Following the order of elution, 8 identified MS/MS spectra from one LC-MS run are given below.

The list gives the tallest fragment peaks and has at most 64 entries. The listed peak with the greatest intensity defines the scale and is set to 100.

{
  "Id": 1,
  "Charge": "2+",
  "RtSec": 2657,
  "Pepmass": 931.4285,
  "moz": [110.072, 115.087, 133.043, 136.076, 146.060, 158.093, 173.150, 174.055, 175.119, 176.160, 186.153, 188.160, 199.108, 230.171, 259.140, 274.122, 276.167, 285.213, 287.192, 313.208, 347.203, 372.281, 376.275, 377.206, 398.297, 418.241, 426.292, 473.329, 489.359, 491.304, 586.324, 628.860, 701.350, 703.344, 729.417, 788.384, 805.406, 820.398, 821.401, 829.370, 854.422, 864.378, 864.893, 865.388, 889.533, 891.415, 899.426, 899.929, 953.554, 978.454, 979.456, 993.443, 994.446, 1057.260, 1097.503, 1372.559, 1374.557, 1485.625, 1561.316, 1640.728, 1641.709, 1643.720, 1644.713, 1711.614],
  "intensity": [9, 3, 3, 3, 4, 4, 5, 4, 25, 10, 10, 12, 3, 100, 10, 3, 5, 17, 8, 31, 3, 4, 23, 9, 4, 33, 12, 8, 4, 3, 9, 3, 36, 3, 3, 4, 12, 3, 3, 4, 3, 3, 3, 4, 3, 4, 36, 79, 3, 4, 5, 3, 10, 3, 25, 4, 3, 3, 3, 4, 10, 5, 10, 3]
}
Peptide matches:
1) [TMT6plex]-M[Oxidation]LC[Carbamidomethyl]DSW[Trp->Kynurenin]C[Carbamidomethyl]IEAATR, probability 90%
Monoisotopic mass: 1860.8371 Da
Bond coverage: 8 of 12
Protein: Very long-chain specific acyl-CoA dehydrogenase, mitochondrial (Acadvl, P50544)
Location: 602-614
Species: Mus musculus
Fragment ions:
133.043: immonium C(cam)
158.093: y1-NH3
175.119: y1
230.171: intact tag
259.140: y2-NH3
276.167: y2
347.203: y3
377.206: b1
418.241: y4
426.292: b2-CH4SO
586.324: b3-CH4SO
701.350: b4-CH4SO
788.384: b5-CH4SO
820.398: y7
899.426: parent-CH4SO++
978.454: b6-CH4SO
979.456: b6-CH4SO iso1
993.443: y8-NH3
1097.503: y9
1372.559: y11

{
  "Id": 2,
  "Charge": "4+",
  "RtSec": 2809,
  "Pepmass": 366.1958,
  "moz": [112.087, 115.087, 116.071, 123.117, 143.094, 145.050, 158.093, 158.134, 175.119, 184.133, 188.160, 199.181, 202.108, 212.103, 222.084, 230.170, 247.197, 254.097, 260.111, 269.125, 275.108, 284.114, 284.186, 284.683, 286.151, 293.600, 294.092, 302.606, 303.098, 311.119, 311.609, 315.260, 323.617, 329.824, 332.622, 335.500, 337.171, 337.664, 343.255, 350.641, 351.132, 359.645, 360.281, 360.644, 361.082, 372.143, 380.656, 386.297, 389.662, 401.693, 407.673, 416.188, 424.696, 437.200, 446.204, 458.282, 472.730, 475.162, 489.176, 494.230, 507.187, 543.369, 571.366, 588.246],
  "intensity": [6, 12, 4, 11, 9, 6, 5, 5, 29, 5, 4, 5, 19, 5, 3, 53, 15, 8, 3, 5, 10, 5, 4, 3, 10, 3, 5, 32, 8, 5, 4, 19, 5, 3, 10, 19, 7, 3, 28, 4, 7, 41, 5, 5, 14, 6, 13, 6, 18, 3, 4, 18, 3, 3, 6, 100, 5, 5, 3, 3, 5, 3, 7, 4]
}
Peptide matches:
1) [TMT6plex]-IDIIPNPQER with a calcium ion in place of two protons (+37.947 Da) (unlocalised), probability 90%
Protein: Heat shock protein HSP 90-beta (Hsp90ab1, P11499)
Location: 73-82
Species: Mus musculus
Fragment ions:
112.087: immonium R-NH3
158.093: y1-NH3
175.119: y1
230.170: intact tag
275.108: y4-H2O++
284.114: y4++
315.260: a1
332.622: y5-NH3++
343.255: b1
380.656: y6-H2O++
389.662: y6++
437.200: y7-H2O++
446.204: y7++
458.282: b2
494.230: y8-NH3++
543.369: a3
571.366: b3

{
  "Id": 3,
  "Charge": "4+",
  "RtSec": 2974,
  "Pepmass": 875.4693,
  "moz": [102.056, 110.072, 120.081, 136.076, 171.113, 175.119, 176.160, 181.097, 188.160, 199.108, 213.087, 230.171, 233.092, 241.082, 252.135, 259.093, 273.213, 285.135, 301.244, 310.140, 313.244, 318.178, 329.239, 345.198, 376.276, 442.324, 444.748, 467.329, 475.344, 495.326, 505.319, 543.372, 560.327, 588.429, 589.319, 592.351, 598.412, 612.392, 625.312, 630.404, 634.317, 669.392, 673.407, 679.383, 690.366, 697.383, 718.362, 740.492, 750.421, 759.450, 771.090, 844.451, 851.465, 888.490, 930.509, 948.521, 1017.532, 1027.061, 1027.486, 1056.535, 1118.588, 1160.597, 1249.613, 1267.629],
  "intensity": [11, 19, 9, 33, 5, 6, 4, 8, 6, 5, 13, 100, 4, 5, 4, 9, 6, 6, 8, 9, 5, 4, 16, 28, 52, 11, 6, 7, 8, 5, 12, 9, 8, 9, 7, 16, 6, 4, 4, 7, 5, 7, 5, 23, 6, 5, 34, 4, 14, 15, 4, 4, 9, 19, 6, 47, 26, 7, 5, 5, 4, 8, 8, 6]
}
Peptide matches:
1) [TMT6plex]-VLTSEEEYSLLSDK[TMT6plex]HFPDPTASSEK[TMT6plex] picked at isotope +2, probability 99%
Monoisotopic mass: 3495.8229 Da
Bond coverage: 17 of 24
Protein: Protein Niban 1 (Niban1, Q3UW53)
Location: 125-149
Species: Mus musculus
Fragment ions:
102.056: immonium E
110.072: immonium H
120.081: immonium F
136.076: immonium Y
171.113: internal PT-CO
181.097: internal PT-H2O
199.108: internal PT
213.087: internal PD
230.171: intact tag
241.082: internal EE-H2O
259.093: internal EE
285.135: internal HF
301.244: a1
310.140: internal PDP
329.239: b1
376.276: y1
442.324: b2
467.329: internal K[TMT6plex]H-CO
495.326: internal K[TMT6plex]H
505.319: y2
543.372: b3
560.327: internal SDK[TMT6plex]
592.351: y3
612.392: b4-H2O
630.404: b4
673.407: internal LSDK[TMT6plex]
679.383: y4
697.383: internal SDK[TMT6plex]H
750.421: y5
759.450: b5
851.465: y6
888.490: b6
930.509: y7-H2O
948.521: y7
1017.532: b7
1027.061: b14++
1160.597: y9
1249.613: b9-H2O
1267.629: b9

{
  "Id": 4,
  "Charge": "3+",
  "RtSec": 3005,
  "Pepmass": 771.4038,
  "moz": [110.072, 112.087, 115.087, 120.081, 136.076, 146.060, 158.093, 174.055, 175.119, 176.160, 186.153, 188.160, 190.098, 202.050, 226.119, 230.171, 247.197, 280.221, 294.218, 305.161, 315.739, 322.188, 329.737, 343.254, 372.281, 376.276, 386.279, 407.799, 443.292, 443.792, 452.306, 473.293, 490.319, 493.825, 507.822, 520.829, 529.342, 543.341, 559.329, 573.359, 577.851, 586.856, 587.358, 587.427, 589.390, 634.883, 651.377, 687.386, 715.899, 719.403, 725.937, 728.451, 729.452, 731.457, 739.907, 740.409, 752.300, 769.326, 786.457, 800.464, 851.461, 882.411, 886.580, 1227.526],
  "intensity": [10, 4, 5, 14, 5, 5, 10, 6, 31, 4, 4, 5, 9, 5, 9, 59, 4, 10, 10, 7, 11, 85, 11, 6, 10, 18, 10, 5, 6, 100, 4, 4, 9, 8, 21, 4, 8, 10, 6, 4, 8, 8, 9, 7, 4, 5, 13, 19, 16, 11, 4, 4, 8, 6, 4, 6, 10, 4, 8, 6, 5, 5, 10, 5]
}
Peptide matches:
1) [TMT6plex]-K[TMT6plex]ALDQASEEIW[Dioxidation]NDFR, probability 85%
Monoisotopic mass: 2311.1850 Da
Bond coverage: 12 of 14
Protein: Methionine aminopeptidase 2 (Metap2, O08663)
Location: 156-170
Species: Mus musculus
Fragment ions:
112.087: immonium R-NH3
120.081: immonium F
158.093: y1-NH3
175.119: y1
230.171: intact tag
294.218: b1++
305.161: y2-NH3
322.188: y2
329.737: b2++
386.279: b3++
443.792: b4++
507.822: b5++
543.341: b6++
577.851: b7-H2O++
586.856: b7++
587.358: b7++ iso1
587.427: b1
651.377: b8++
715.899: b9++
752.300: y5-NH3
769.326: y5
882.411: y6
886.580: b4
1227.526: y9

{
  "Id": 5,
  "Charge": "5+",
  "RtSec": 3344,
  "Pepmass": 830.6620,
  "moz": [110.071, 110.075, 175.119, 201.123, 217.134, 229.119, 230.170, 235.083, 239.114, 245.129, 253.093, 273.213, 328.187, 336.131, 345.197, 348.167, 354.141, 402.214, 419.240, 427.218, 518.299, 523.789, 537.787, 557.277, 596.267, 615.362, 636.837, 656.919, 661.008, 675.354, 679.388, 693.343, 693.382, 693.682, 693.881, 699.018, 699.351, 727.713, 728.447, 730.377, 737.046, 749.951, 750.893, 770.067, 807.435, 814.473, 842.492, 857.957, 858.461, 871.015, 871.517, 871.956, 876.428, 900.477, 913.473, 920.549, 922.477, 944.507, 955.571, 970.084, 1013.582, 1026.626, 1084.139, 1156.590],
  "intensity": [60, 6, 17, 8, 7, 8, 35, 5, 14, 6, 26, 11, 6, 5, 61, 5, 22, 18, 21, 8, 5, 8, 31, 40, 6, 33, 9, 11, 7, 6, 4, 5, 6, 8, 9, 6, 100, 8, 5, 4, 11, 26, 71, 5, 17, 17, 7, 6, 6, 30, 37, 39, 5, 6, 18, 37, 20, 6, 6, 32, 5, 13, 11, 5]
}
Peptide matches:
1) [TMT6plex]-DPDC[Carbamidomethyl]K[TMT6plex]PTIDLETHDIVVIEGEK[TMT6plex]LNIPVPFR picked at isotope +2, probability 99%
Monoisotopic mass: 4146.2644 Da
Bond coverage: 23 of 29
Protein: Titin (Ttn, A2ASS6)
Location: 16171-16200
Species: Mus musculus
Fragment ions:
110.071: immonium H
175.119: y1
201.123: internal ID-CO
217.134: internal PF-CO
229.119: internal ID
230.170: intact tag
239.114: internal TH
245.129: internal PF
253.093: internal HD
328.187: internal DIV
336.131: internal THD-H2O
345.197: b1
354.141: internal THD
402.214: y3-NH3
419.240: y3
427.218: internal PTID
518.299: internal C[Carbamidomethyl]K[TMT6plex]
537.787: b5++
557.277: b3
615.362: y5
636.837: b7++
656.919: y9++
661.008: b13+++
693.382: b8++
693.881: b8++ iso1
699.351: b14+++
728.447: y6
730.377: internal PDC[Carbamidomethyl]K[TMT6plex]
737.046: b15+++
749.951: y11++
750.893: b9++
770.067: b16+++
807.435: b10++
814.473: y12++
842.492: y7
871.015: y13++
871.517: y13++ iso1
871.956: b11++
913.473: b12-H2O++
920.549: y14++
922.477: b12++
955.571: y8
970.084: y15++
1026.626: y16++
1084.139: y17++

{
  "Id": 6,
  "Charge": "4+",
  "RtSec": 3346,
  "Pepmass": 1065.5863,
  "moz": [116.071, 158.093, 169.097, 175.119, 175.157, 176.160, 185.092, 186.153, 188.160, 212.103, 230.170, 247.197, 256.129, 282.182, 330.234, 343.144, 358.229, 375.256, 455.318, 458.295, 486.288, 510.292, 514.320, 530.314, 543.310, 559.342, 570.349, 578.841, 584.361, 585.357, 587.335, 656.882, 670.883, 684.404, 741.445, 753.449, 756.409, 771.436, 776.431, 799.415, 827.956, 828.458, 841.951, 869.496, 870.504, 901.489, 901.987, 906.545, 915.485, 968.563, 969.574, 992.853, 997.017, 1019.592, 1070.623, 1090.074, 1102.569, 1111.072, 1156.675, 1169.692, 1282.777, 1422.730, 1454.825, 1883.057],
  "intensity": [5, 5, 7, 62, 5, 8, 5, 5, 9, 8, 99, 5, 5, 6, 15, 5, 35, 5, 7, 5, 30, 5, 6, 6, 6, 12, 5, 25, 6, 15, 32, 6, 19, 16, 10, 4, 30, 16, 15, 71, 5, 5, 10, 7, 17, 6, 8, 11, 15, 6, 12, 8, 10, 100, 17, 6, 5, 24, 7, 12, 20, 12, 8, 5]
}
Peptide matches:
1) [TMT6plex]-QQTPDK[TMT6plex]PSPNMFYIDPEK[TMT6plex]GDIVTVVSPALLDR picked at isotope +1, probability 99%
Monoisotopic mass: 4257.2964 Da
Bond coverage: 21 of 31
Fragment ions:
158.093: y1-NH3
169.097: internal PA
175.119: y1
185.092: internal PS
212.103: internal PN
230.170: intact tag
256.129: internal SPA
282.182: internal PAL
330.234: a1
343.144: internal PNM
358.229: b1
455.318: internal K[TMT6plex]P
458.295: a2
486.288: b2
510.292: internal PALLD
530.314: internal K[TMT6plex]GD
559.342: a3
570.349: internal PDK[TMT6plex]
578.841: b6++
584.361: internal PEK[TMT6plex]
587.335: b3
670.883: b8++
684.404: y6
756.409: internal PEK[TMT6plex]GD
771.436: y7
776.431: b10++
799.415: b5
841.951: b11++
869.496: internal PEK[TMT6plex]GDI
870.504: y8
906.545: y15++
915.485: b12++
969.574: y9
992.853: b20+++
997.017: b13++
1019.592: y17++
1070.623: y10
1102.569: b15-NH3++
1111.072: b15++
1156.675: b6
1169.692: y11
1282.777: y12
1454.825: y14

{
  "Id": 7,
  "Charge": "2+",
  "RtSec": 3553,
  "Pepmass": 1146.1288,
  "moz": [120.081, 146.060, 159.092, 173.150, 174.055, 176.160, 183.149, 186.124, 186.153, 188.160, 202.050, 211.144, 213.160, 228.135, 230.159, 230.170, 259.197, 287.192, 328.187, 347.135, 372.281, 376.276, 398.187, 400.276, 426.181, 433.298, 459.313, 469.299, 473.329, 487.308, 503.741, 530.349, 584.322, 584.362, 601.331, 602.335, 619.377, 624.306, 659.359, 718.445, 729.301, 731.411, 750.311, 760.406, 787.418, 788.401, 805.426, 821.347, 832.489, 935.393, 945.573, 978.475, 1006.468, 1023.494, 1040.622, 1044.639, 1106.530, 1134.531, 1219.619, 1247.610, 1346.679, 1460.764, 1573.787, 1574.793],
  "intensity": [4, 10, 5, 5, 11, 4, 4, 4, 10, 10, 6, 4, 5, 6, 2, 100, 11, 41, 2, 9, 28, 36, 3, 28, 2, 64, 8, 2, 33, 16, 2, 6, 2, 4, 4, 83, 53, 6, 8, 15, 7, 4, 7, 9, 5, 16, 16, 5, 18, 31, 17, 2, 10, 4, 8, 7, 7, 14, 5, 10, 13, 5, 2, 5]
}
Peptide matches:
1) [TMT6plex]-GLSDGEW[Dioxidation]QLVLNVWGK[TMT6plex], probability 90%
Monoisotopic mass: 2290.2363 Da
Bond coverage: 15 of 15
Protein: Myoglobin (Mb, P04247)
Location: 2-17
Species: Mus musculus
Fragment ions:
159.092: immonium W
213.160: internal LV
228.135: internal LN
230.170: intact tag
259.197: a1
287.192: b1
347.135: internal W[Dioxidation]Q
372.281: a2
376.276: y1
400.276: b2
433.298: y2
459.313: a3
469.299: b3-H2O
487.308: b3
584.322: b4-H2O
602.335: b4
619.377: y3
659.359: b5
718.445: y4
760.406: a6
788.401: b6
832.489: y5
945.573: y6
978.475: a7
1006.468: b7
1044.639: y7
1106.530: a8
1134.531: b8
1219.619: a9
1247.610: b9
1346.679: b10

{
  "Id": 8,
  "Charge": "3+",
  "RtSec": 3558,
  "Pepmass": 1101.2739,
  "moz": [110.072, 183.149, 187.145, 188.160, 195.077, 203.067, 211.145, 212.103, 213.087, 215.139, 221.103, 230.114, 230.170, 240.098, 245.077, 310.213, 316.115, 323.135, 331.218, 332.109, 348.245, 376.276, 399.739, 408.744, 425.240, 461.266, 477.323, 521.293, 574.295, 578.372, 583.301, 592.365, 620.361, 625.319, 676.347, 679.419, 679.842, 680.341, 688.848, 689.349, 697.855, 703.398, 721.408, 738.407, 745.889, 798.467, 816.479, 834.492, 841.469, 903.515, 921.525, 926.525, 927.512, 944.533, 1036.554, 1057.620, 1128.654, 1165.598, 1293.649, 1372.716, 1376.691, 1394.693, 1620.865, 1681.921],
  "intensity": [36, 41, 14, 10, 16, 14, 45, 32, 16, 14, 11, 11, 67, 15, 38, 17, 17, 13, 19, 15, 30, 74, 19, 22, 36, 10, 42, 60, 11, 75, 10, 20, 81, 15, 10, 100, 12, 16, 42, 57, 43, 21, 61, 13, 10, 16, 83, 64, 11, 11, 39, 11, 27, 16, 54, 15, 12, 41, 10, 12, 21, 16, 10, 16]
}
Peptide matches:
1) [TMT6plex]-TW[Trp->Kynurenin]VTLSDEQTILPLVDEALQHTTTK[TMT6plex], probability 90%
Monoisotopic mass: 3300.7859 Da
Bond coverage: 20 of 24
Protein: Laminin subunit alpha-2 (Lama2, Q60675)
Location: 1180-1204
Species: Mus musculus
Fragment ions:
110.072: immonium H
183.149: internal LP-CO
187.145: internal TL-CO
203.067: internal SD
211.145: internal LP
212.103: internal QT-H2O
215.139: internal TL
230.114: internal QT
230.170: intact tag
245.077: internal DE
310.213: internal PLV
316.115: internal DEA
331.218: b1
332.109: internal SDE
376.276: y1
399.739: y5-H2O++
408.744: y5++
425.240: internal PLVD
477.323: y2
521.293: b2
578.372: y3
592.365: a3
620.361: b3
625.319: internal PLVDEA
679.419: y4
703.398: b4-H2O
721.408: b4
798.467: y5-H2O
816.479: y5
834.492: b5
841.469: y13++
903.515: b6-H2O
921.525: b6
926.525: y6-H2O
927.512: y6-NH3
944.533: y6
1036.554: b7
1057.620: y7
1128.654: y8
1165.598: b8
1293.649: b9
1372.716: y10
1376.691: b10-H2O
1394.693: b10
1620.865: b12
1681.921: y13

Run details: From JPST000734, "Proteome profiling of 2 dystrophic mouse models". This sample is of Mus musculus origin. Cleaved with trypsin. Instrument: Q Exactive; fragmentation: HCD.